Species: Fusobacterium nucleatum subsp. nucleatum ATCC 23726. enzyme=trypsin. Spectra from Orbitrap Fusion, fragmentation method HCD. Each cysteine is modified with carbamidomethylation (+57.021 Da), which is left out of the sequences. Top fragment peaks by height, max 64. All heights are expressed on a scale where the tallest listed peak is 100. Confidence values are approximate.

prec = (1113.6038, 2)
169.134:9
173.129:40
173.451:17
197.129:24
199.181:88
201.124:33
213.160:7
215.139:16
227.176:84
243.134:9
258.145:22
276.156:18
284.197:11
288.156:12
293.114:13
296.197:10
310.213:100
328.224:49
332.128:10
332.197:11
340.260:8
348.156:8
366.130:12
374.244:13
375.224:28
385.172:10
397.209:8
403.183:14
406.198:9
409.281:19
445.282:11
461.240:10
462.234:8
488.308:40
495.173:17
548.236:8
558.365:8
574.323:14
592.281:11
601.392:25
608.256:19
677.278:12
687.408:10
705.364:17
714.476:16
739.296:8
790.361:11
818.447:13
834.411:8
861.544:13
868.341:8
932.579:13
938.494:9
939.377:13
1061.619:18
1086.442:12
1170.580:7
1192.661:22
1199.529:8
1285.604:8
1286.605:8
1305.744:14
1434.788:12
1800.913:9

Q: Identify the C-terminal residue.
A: K, lysine.

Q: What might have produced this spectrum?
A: IITVSDYELMEAFLLLVEK
Confidence: 0.99

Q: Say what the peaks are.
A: 173.129 -> int. TV-CO, 197.129 -> int. IT-H2O, 199.181 -> a2, 201.124 -> int. TV, 213.160 -> int. LV, 215.139 -> int. IT, 227.176 -> b2, 243.134 -> int. EL, 258.145 -> y2-H2O, 276.156 -> y2, 288.156 -> int. TVS, 293.114 -> int. YE, 310.213 -> b3-H2O, 328.224 -> b3, 332.128 -> int. MEA, 332.197 -> int. AFL, 340.260 -> int. LLL, 348.156 -> int. EAF, 366.130 -> int. SDY, 374.244 -> int. FLL, 375.224 -> y3, 403.183 -> int. TVSD, 406.198 -> int. YEL, 409.281 -> b4-H2O, 445.282 -> int. AFLL, 461.240 -> int. EAFL, 488.308 -> y4, 495.173 -> int. SDYE, 601.392 -> y5, 714.476 -> y6, 861.544 -> y7, 932.579 -> y8, 1061.619 -> y9, 1192.661 -> y10, 1305.744 -> y11, 1434.788 -> y12

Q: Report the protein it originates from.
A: threonine ammonia-lyase (ilvA, D5RDB3), residues 251 to 269.

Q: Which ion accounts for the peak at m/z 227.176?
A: The peak at m/z 227.176 comes from b2, that is, the first 2 residues (II), charge 1+.